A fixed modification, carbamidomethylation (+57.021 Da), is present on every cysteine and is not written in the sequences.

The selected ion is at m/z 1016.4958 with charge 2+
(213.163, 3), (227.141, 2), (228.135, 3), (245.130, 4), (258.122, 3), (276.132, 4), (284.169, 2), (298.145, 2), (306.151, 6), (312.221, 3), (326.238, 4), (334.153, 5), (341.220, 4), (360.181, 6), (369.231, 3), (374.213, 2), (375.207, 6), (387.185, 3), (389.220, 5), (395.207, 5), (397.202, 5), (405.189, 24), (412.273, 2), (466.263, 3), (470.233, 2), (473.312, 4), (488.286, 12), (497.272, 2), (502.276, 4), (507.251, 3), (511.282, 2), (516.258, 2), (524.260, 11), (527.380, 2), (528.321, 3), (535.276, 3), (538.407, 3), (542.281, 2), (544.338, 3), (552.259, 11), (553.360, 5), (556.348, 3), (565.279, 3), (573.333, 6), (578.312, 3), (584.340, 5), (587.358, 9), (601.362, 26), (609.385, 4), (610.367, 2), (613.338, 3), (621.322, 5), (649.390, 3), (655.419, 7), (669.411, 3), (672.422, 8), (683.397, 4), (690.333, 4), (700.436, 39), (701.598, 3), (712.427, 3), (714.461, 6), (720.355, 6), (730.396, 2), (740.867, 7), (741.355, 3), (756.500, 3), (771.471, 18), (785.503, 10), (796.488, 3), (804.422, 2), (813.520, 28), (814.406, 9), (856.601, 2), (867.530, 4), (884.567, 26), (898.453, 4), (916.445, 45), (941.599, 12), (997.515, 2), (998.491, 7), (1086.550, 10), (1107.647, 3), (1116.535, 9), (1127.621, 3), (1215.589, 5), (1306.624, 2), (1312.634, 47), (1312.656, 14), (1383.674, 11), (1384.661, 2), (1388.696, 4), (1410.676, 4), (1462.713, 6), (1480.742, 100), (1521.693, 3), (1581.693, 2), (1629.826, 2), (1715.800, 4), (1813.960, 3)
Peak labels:
387.185  b3-H2O
397.202  internal PEAV
405.189  b3
524.260  a4
535.276  y9-NH3 2+
552.259  b4
690.333  y5
720.355  b6
740.867  y13 2+
814.406  y14 2+
898.453  y7-H2O
916.445  y7
997.515  y8-H2O
998.491  y8-NH3
1086.550  y9
1116.535  b10
1215.589  y10
1312.656  y11
1383.674  y12
1384.661  y12 iso1
1462.713  y13-H2O
1480.742  y13
Top hit: FAWFPAPEAVPESWLER
Probability correct: 0.99
Mods: none
Formula: C99H134N22O25
Calculated mass: 2030.9890 Da
Precursor mass error: -5.9 ppm
Observed mass: 2030.977 Da

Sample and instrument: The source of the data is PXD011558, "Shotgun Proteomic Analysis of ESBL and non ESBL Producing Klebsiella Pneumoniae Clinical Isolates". Taxonomy: Klebsiella pneumoniae subsp. pneumoniae KP5-1. Shotgun proteomics of clinical Klebsiella pneumoniae isolates, comparing isolates that produce extended-spectrum beta-lactamase (ESBL) with non-producers. The proteins were cleaved with trypsin. MS instrument: TripleTOF 5600.